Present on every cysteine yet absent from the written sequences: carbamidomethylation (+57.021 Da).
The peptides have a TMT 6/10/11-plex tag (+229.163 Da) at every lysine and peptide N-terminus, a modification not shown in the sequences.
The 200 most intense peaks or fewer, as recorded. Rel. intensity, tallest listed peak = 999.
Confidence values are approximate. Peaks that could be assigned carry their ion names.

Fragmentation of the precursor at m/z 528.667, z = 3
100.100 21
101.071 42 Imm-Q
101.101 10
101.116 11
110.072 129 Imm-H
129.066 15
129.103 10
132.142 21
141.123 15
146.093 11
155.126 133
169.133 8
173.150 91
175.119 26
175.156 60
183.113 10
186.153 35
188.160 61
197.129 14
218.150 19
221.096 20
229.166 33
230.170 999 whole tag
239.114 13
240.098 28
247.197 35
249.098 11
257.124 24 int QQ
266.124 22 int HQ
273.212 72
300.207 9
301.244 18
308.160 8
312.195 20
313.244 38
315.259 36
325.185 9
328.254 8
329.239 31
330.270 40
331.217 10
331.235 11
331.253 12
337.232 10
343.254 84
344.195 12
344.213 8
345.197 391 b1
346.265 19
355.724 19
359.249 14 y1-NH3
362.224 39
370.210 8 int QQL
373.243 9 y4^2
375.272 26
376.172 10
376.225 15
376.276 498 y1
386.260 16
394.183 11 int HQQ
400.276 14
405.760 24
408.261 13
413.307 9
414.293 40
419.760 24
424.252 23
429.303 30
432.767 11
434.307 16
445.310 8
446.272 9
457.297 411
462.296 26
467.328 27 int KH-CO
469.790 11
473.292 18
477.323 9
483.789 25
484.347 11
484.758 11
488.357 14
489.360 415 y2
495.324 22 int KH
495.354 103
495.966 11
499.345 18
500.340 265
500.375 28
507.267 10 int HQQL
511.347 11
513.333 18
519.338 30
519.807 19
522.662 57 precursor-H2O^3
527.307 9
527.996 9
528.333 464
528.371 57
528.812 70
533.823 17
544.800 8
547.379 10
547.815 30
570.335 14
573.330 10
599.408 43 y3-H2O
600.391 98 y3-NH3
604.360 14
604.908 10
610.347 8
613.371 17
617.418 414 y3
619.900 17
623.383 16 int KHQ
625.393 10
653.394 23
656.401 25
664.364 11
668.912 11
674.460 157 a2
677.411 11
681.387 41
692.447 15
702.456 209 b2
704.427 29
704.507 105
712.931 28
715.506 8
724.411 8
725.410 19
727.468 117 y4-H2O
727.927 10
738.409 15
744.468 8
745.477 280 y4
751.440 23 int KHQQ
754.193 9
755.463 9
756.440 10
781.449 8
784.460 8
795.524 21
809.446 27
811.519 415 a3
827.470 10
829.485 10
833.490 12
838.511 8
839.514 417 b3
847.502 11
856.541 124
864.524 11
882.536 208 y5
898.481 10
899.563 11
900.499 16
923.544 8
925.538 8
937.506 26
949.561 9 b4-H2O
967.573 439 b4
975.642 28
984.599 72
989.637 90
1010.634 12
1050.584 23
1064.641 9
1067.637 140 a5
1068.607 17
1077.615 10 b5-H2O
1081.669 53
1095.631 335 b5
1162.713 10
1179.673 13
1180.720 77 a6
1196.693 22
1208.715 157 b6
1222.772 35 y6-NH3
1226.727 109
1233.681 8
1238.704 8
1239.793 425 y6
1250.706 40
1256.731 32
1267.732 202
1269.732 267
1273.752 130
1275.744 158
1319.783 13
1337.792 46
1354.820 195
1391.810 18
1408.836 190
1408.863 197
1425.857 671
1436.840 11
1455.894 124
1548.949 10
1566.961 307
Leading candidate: DKHQQLK (99%)
Mods: only the fixed ones | Formula: C62[13C]12H125N16[15N]3O18 | Precursor neutral mass: 1582.979 Da | Residues whose order the peaks leave open: none

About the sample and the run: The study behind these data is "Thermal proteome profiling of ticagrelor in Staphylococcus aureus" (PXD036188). The material is from Staphylococcus aureus. Experimental condition: tmt mix: ticagrelor doses and temperatures (2D thermal proteome profiling). Protease for the digest: trypsin. Data were collected on Q Exactive.